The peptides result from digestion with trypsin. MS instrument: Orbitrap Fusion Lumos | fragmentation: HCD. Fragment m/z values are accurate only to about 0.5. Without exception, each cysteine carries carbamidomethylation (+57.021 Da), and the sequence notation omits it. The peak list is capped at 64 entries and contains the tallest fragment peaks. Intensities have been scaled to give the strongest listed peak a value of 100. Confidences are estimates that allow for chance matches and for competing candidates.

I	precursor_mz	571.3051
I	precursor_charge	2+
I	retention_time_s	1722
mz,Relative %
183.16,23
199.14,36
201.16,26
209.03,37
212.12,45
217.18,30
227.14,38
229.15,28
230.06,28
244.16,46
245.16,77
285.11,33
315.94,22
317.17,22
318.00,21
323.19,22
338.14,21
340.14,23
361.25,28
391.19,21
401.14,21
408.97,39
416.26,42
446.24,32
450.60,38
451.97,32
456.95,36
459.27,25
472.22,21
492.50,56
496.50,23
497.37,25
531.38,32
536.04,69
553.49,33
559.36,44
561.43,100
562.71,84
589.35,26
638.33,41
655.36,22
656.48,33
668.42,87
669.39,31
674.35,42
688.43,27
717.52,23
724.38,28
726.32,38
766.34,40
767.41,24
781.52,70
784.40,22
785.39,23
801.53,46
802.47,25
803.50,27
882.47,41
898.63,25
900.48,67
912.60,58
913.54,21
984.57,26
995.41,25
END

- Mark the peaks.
  317.17,y3
416.26,y4
531.38,y5
668.42,y6
781.52,y7
391.19,y7^2
912.60,y8
456.95,y8^2
492.50,y9^2
536.04,y10^2
361.25,b4
726.32,b7
882.47,b9
995.41,b10
212.12,b3-H2O
562.71,prec-H2O^2
669.39,y6 13C
913.54,y8 13C

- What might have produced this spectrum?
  {"ASAMLHDVGIK": "99%"}

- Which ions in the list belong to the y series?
  y3, y4, y5, y6, y7, y8, y9 and y10.

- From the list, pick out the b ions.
  b4, b7, b9 and b10.